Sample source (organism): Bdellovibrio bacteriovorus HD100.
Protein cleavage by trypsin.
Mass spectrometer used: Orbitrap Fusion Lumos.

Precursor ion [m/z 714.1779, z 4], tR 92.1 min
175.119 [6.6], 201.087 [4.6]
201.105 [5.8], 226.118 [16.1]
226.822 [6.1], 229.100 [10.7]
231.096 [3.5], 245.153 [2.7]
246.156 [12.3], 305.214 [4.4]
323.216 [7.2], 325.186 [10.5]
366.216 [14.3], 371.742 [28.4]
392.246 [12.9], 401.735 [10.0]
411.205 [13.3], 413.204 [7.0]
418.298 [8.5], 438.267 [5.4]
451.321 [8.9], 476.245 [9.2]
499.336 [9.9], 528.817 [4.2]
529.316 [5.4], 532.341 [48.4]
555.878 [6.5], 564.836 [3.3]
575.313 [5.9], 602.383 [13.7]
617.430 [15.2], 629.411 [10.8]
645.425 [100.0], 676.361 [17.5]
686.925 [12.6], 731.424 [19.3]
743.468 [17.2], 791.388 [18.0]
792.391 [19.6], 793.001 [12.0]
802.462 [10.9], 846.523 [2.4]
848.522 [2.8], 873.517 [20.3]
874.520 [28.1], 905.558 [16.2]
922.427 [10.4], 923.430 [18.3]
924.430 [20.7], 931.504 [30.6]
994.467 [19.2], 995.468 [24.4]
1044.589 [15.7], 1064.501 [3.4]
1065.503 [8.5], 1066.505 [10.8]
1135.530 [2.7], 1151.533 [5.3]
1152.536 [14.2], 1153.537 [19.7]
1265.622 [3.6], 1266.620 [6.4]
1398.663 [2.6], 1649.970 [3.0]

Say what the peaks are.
[(931.504, "b6"), (731.424, "b4"), (743.468, "y7++"), (905.558, "y10++"), (1044.589, "b7"), (602.383, "b3"), (392.246, "b1"), (686.925, "y6++"), (793.001, "y8++"), (802.462, "b5"), (629.411, "y5++"), (325.186, "int(PQV)"), (499.336, "y3++"), (451.321, "y1"), (555.878, "y4++"), (305.214, "cleaved tag"), (848.522, "y9-NH3++")]

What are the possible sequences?
1. [TMTpro]-SPLEAELPQVLDFLNK[TMTpro]K[TMTpro] (high)
Likely interfering peptide: [TMTpro]-LNIPMLSAAMDTVTEAR, 3+, precursor 713.05. Ions: y1 175.119, y2 246.156, y4 476.245, b2 532.341, y5 575.313, b3 645.425, y6 676.361, y7 791.388, b5 873.517, y8 922.427, y10 1064.501, y11 1151.533